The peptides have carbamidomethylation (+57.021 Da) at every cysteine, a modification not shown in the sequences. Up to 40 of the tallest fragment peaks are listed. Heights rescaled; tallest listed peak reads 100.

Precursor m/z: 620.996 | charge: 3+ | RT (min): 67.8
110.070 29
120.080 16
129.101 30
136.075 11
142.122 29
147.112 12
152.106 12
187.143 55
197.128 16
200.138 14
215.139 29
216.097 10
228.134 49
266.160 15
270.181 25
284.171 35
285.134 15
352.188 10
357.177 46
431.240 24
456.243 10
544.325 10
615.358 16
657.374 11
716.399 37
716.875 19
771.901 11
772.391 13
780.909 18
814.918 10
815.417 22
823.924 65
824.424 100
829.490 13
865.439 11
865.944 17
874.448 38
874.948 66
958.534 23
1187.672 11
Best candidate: LTSQDETKELTAIFHK - 99%
Theoretical neutral mass: 1859.9629 Da | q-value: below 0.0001 | Order not fixed by the main ion series: S3-E6, T7-K8
Assignments: imm(H) 110.070, imm(F) 120.080, y1-H2O 129.101, y1 147.112, a2 187.143, b2-H2O 197.128, b2 215.139, internal SQ 216.097, y2-H2O 266.160, y2 284.171, internal FH 285.134, y3 431.240, y4 544.325, y5 615.358, y6 716.399, y13-NH3²⁺ 771.901, y14-H2O²⁺ 814.918, y14-NH3²⁺ 815.417, y14²⁺ 823.924, y14²⁺ M+1 824.424, y7 829.490, y15-H2O²⁺ 865.439, y15-NH3²⁺ 865.944, y15²⁺ 874.448, y15²⁺ M+1 874.948, y8 958.534, y10 1187.672

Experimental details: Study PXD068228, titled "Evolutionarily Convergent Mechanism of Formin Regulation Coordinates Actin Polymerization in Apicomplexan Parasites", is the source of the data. The sample was prepared from Toxoplasma gondii ME49. The sample: strain: ME49; extract: in-gel tryptic digest. Protein cleavage by trypsin. Data acquired on Orbitrap Eclipse.